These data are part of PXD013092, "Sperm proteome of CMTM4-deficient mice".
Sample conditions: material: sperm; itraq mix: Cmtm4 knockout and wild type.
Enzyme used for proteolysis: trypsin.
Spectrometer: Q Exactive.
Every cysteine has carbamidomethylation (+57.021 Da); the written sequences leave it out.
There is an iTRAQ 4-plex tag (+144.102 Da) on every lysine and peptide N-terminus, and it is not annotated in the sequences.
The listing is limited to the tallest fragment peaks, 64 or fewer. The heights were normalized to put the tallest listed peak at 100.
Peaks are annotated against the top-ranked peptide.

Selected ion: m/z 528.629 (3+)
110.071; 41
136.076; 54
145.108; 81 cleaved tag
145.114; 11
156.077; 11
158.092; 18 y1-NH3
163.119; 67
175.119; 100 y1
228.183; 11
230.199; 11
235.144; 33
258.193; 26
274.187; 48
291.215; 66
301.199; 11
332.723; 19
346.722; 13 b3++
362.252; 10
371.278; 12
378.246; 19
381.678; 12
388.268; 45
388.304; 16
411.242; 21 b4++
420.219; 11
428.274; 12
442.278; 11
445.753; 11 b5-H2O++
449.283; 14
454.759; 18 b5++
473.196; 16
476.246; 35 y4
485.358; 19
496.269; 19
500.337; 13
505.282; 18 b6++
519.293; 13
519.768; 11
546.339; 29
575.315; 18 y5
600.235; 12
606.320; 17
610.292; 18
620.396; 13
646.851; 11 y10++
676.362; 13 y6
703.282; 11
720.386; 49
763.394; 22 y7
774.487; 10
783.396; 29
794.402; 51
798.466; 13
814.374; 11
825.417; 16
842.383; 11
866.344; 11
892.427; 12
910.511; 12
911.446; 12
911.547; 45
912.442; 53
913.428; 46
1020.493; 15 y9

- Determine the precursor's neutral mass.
  1582.865 Da, calculated as (m/z − 1.00728) × 3.

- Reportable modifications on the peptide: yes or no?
  No, there is none to report.

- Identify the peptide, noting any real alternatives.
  {"FKQESTVATER": "90%"}